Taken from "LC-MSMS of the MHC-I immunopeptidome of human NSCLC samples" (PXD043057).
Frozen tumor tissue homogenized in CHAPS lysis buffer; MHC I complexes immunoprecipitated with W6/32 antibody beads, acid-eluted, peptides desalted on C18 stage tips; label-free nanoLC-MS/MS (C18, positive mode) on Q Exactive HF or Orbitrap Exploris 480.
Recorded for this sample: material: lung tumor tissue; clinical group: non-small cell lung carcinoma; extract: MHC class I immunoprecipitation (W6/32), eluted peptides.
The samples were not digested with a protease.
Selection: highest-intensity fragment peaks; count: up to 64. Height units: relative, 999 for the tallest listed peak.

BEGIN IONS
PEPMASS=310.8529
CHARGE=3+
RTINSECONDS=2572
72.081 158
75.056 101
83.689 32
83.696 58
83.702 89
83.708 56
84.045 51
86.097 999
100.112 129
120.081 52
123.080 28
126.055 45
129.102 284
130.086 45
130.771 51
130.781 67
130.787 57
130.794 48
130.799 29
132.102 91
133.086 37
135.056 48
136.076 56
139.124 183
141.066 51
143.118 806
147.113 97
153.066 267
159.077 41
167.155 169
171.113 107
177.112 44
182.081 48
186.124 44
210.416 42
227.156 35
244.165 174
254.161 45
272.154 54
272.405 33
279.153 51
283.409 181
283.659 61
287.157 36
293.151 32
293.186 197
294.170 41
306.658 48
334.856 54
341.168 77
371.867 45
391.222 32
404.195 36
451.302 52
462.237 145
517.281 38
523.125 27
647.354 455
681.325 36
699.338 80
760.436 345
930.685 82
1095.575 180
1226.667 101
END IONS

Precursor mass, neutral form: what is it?
929.537 Da, from (m/z − 1.00728) × 3.

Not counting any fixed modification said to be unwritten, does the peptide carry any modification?
No, none.

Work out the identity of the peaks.
* 147.113 = y1 +K
* 244.165 = y2 +P
* 462.237 = y4 +SM
* 647.354 = y6 +GK
* 760.436 = y7 +L
* 171.113 = b2 +GI
* 129.102 = y1-18
* 130.086 = y1-17
* 287.157 = y5-17(2+)
* 451.302 = b5-18
* 143.118 = a2
* 186.124 = int. GK
* 404.195 = int. GKSM
* 86.097 = imm L/I

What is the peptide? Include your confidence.
GILGKSMPK
Match probability: 0.99